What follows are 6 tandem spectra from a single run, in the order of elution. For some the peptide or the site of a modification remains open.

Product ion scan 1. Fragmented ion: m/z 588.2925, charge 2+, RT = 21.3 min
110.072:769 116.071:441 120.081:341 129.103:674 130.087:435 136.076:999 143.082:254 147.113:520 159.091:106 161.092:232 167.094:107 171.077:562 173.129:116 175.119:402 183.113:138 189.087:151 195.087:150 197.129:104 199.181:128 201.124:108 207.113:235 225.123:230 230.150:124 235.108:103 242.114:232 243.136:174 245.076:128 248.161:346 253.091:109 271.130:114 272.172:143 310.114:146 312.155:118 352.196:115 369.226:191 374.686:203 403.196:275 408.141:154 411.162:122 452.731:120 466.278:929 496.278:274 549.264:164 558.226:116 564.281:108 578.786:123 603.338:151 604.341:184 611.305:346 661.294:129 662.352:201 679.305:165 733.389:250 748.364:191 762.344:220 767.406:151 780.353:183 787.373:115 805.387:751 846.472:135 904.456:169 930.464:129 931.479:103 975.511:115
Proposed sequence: SFNRSSTFTK at M+1
Probability: 0.75
Competing matches: none
Peak assignments: imm. F at 120.081, y_1-18 at 129.103, y_1-17 at 130.087, y_1 at 147.113, a_2 at 207.113, y_2-18 at 230.150, b_2 at 235.108, y_2 at 248.161, y_4 at 496.278, parent-18^2 at 578.786

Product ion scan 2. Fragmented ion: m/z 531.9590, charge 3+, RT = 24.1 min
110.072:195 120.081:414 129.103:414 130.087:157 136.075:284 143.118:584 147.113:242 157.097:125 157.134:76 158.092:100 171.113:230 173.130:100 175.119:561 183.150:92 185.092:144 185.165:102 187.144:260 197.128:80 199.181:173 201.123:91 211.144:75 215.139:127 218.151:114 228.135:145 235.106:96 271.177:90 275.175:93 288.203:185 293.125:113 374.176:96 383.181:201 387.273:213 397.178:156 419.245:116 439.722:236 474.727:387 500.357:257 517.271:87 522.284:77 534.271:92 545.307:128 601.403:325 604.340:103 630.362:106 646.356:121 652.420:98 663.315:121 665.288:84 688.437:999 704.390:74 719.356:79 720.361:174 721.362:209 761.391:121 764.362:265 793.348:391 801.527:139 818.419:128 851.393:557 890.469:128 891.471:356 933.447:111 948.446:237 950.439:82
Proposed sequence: [Delta:H(2)C(2)]-HEKEDGAISTIVLR
Probability: 0.80
Competing matches: none
Peak assignments: imm. H at 110.072, y_1-17 at 158.092, y_1 at 175.119, y_2-17 at 271.177, y_2 at 288.203, b_2 at 293.125, y_3 at 387.273, b_7^2 at 397.178, y_4 at 500.357, y_5 at 601.403, b_5 at 665.288, y_6 at 688.437, b_7 at 793.348, y_7 at 801.527

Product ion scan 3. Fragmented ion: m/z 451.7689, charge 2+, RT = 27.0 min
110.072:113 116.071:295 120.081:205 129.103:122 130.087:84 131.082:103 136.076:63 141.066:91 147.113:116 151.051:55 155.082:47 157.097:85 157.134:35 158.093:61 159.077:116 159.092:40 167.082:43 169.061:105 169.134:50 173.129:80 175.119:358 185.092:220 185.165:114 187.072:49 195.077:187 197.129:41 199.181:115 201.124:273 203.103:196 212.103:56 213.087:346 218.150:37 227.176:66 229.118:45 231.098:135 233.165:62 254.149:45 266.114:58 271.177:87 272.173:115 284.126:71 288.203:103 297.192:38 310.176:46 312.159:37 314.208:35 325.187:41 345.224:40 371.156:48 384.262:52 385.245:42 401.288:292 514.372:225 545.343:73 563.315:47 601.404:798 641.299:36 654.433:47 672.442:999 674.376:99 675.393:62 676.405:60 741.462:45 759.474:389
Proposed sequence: [Acetyl]-TSASIILR
Probability: 0.80
Competing matches: none
Peak assignments: a_1 at 116.071, int(SA-28) at 131.082, int(SA-18) at 141.066, y_1-17 at 158.093, int(SA) at 159.077, int(SI-28) at 173.129, y_1 at 175.119, int(II-28) at 199.181, int(SI) at 201.124, a_2 at 203.103, b_2-18 at 213.087, int(II) at 227.176, b_2 at 231.098, y_2-17 at 271.177, b_3-18 at 284.126, y_2 at 288.203, int(SII) at 314.208, b_4-18 at 371.156, y_3-17 at 384.262, int(ASII) at 385.245, y_3 at 401.288, y_4 at 514.372, y_5 at 601.404, y_6-18 at 654.433, y_6 at 672.442, y_7-18 at 741.462, y_7 at 759.474

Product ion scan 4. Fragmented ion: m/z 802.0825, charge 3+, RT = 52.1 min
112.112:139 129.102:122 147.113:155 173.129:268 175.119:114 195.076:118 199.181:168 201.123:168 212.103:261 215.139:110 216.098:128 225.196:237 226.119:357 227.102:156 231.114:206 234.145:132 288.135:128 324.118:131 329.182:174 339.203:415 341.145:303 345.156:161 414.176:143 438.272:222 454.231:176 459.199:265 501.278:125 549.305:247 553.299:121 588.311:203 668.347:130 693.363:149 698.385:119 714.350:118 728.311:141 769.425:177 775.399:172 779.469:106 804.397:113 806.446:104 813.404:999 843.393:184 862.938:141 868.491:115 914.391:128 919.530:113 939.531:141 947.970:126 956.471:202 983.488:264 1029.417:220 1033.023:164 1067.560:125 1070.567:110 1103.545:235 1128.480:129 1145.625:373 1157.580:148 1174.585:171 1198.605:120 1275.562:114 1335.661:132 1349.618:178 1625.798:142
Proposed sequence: LLDPQLVPGGGASEMAVAHALTEK
Probability: 0.90
Competing matches: none
Peak assignments: y_1-18 at 129.102, y_1 at 147.113, a_2 at 199.181, int(PGG) at 212.103, int(GAS) at 216.098, int(PQL) at 339.203, int(DPQ) at 341.145, int(PQLV) at 438.272, int(LDPQ) at 454.231, b_5-18 at 549.305, y_6 at 698.385, y_7 at 769.425, b_7 at 779.469, y_17-18^2 at 804.397, y_17^2 at 813.404, y_18^2 at 862.938, y_8 at 868.491, y_9 at 939.531, y_10 at 1070.567, y_17 at 1625.798

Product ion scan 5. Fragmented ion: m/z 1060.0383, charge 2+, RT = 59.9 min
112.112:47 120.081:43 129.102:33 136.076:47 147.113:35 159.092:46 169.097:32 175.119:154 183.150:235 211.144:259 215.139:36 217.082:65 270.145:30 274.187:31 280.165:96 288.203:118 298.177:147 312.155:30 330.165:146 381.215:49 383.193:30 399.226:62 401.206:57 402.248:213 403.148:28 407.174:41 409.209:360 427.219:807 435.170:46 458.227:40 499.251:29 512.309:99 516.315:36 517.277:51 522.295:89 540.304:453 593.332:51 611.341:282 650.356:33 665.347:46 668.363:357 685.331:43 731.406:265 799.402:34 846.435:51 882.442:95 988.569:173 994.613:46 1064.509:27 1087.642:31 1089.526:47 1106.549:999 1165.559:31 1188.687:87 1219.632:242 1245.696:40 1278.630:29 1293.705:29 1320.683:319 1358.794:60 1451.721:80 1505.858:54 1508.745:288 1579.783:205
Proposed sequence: [Delta:H(2)C(2)]-ALSEIAGMTLPYDTLDQVR
Probability: 0.90
Competing matches: none
Peak assignments: imm. Y at 136.076, y_1 at 175.119, a_2 at 183.150, b_2 at 211.144, int(TL) at 215.139, int(SE) at 217.082, y_2 at 274.187, b_3-18 at 280.165, b_3 at 298.177, int(LSE-18) at 312.155, int(LSE) at 330.165, a_4 at 399.226, int(SEIA) at 401.206, y_3 at 402.248, b_4-18 at 409.209, b_4 at 427.219, int(TLDQ) at 458.227, a_5 at 512.309, y_4 at 517.277, b_5-18 at 522.295, b_5 at 540.304, b_6-18 at 593.332, b_6 at 611.341, b_7-18 at 650.356, b_7 at 668.363, y_6 at 731.406, b_8 at 799.402, y_7 at 846.435, b_9-18 at 882.442, y_9-17 at 1089.526, y_9 at 1106.549, y_10 at 1219.632, y_11 at 1320.683, y_12 at 1451.721, y_13 at 1508.745, y_14 at 1579.783

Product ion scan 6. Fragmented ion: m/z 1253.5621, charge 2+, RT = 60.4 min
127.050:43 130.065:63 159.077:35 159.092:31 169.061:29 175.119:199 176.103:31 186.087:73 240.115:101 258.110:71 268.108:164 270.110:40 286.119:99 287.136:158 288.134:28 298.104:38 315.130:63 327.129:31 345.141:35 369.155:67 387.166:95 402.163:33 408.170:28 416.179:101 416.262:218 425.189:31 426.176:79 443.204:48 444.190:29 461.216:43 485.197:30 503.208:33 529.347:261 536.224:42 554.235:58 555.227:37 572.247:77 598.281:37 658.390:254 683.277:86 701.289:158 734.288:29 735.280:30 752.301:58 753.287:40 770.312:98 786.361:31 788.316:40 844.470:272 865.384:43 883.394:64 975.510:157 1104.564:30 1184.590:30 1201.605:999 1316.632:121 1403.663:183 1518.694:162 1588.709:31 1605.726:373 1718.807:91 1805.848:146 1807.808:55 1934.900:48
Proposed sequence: [Acetyl]-GWTGQESLSDSDPEMWELLQR
Probability: 0.65
Competing matches: none
Peak assignments: int(TG) at 159.077, imm. W at 159.092, y_1 at 175.119, int(GQ) at 186.087, int(QE) at 258.110, b_2-18 at 268.108, b_2 at 286.119, int(TGQ) at 287.136, int(WT) at 288.134, int(GQE) at 315.130, int(QES-18) at 327.129, int(QES) at 345.141, b_3-18 at 369.155, b_3 at 387.166, int(GQES) at 402.163, int(TGQE) at 416.179, y_3 at 416.262, b_4-18 at 426.176, b_4 at 444.190, y_4 at 529.347, b_5-18 at 554.235, b_5 at 572.247, y_5 at 658.390, b_6-18 at 683.277, b_6 at 701.289, b_7-18 at 770.312, b_7 at 788.316, y_6 at 844.470, b_8-18 at 883.394, y_7 at 975.510, y_9 at 1201.605, y_10 at 1316.632, y_11 at 1403.663, y_12 at 1518.694, y_13-17 at 1588.709, y_13 at 1605.726, y_14 at 1718.807, y_15 at 1805.848, y_16 at 1934.900

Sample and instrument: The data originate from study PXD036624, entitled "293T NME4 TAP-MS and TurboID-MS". The biological material was derived from Homo sapiens. The sample: strain: HEK293T; material: cells; treatment: bait: NME4. The digesting enzyme was trypsin. Acquired on Q Exactive HF with HCD.